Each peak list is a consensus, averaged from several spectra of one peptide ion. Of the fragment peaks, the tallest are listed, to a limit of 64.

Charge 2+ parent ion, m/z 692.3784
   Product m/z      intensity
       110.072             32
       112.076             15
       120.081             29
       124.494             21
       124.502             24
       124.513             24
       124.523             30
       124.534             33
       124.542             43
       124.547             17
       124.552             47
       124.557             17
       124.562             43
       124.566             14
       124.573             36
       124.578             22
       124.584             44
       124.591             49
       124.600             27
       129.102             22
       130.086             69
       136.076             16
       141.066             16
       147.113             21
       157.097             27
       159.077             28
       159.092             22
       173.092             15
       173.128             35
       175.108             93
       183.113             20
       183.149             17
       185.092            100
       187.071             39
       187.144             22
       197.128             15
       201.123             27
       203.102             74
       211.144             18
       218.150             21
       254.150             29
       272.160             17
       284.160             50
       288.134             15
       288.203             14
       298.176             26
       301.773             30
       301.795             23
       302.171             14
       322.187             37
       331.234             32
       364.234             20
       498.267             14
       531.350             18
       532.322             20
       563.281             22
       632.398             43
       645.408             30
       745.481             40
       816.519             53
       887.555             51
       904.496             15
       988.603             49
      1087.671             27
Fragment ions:
* 147.113 = y1
* 218.150 = y2
* 331.234 = y3
* 531.350 = y5
* 632.398 = y6
* 745.481 = y7
* 816.519 = y8
* 887.555 = y9
* 988.603 = y10
* 129.102 = y1-H2O
* 130.086 = y1-NH3
* 201.123 = y2-NH3
* 185.092 = b2-H3PO4
* 298.176 = b3-H3PO4
* 284.160 = internal TTV-H2O
* 302.171 = internal TTV
Peptide: TT[Phospho]LTAAITTVLAK, 55%; T[Phospho]TLTAAITTVLAK, 40%
The site of the modification is ambiguous.

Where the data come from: The sample material stems from Escherichia coli. Fragmentation was done with HCD.